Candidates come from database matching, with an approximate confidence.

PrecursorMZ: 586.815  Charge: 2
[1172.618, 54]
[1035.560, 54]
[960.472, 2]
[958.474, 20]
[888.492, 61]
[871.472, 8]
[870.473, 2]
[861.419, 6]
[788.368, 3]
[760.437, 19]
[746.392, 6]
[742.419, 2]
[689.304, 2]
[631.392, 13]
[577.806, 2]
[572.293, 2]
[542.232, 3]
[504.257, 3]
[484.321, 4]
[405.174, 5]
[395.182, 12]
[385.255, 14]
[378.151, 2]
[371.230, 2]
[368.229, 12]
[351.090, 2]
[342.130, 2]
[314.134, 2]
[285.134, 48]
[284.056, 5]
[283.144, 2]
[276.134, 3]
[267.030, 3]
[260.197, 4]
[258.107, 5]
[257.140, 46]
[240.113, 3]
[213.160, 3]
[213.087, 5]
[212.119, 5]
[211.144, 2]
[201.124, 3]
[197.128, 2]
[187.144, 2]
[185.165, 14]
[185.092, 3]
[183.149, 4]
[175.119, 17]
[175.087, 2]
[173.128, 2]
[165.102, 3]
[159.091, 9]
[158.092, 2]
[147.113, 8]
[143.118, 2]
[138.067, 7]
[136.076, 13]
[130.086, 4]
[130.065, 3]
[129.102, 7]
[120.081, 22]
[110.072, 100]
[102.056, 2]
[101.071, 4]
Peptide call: HFQEFVPLR (prob. 0.99)
Modifications: none; Cleavages seen: 7 of 8; Protein match: H(+)-transporting two-sector ATPase (atp6v1aa, Q7SY46); Taxon: Danio rerio; Residues the ladder does not order: P7-L8
Assigned peaks:
101.071: imm Q
102.056: imm E
110.072: imm H
120.081: imm F
158.092: y1-NH3
175.119: y1
183.149: internal PL-CO
197.128: internal VP
211.144: internal PL
257.140: a2
258.107: internal QE
276.134: internal FQ
285.134: b2
368.229: y3-NH3
385.255: y3
395.182: b3-H2O
405.174: internal FQE
484.321: y4
542.232: b4
577.806: p-H2O++
631.392: y5
689.304: b5
742.419: y6-H2O
760.437: y6
788.368: b6
871.472: y7-NH3
888.492: y7
1035.560: y8
1172.618: p

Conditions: The sample was obtained from Danio rerio. 25 larval heads lysed in LYSE buffer with beads and sonication; iST kit (PreOmics) digestion; C18 nano-LC (Ultimate 3000 RSLCnano) on Q Exactive, HCD; MaxQuant label-free quantification. Sample conditions: material: larval heads. Digestion: trypsin. Spectrometer: Q Exactive. Where isotope peaks gave a fragment's charge, it was converted to its singly charged m/z.